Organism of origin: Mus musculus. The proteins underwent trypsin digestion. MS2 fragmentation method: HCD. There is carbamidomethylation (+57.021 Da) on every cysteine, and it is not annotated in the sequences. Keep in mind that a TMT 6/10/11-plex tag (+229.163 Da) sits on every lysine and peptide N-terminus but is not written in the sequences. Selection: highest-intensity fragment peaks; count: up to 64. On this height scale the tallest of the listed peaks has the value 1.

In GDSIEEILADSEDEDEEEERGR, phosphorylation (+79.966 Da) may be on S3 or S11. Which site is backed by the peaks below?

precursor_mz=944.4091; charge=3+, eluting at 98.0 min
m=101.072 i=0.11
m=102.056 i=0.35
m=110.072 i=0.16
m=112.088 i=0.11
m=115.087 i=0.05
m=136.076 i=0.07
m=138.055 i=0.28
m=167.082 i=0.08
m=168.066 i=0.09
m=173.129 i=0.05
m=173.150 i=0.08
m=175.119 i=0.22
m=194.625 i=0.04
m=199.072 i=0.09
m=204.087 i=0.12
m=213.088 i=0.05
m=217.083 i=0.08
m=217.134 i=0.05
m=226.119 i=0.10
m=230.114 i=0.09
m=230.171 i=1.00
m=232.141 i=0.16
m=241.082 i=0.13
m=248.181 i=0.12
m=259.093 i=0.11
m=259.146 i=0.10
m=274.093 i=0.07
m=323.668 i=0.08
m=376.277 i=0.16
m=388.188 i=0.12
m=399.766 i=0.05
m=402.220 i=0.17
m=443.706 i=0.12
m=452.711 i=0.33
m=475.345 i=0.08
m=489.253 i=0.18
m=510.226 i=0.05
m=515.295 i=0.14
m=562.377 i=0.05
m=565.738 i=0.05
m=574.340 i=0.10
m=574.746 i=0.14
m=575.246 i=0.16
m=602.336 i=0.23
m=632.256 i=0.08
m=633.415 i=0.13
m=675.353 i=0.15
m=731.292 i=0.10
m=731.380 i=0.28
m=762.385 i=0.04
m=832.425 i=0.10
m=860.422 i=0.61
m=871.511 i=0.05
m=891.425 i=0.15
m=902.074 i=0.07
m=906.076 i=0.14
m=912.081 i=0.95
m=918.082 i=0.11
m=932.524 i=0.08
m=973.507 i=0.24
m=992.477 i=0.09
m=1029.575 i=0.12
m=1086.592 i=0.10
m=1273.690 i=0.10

The site that agrees with b5 at 731.380, b6 at 860.422 and b7 at 973.507 is S11 and not S3. The site is S11, and the peptide is written GDSIEEILADS[Phospho]EDEDEEEERGR.

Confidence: almost certain
Peak assignments: 102.056 -> E immonium | 112.088 -> R-NH3 immonium | 175.119 -> y1 | 194.625 -> y3++ | 230.171 -> whole tag | 232.141 -> y2 | 259.146 -> y4++ | 323.668 -> y5++ | 388.188 -> y6++ | 402.220 -> b2 | 443.706 -> y7-H2O++ | 452.711 -> y7++ | 489.253 -> b3 | 510.226 -> y8++ | 565.738 -> y9-H2O++ | 574.340 -> a4 | 574.746 -> y9++ | 575.246 -> y9++ isotope | 602.336 -> b4 | 632.256 -> y10++ | 731.292 -> y12-H3PO4++ | 731.380 -> b5 | 832.425 -> a6 | 860.422 -> b6 | 973.507 -> b7 | 1086.592 -> b8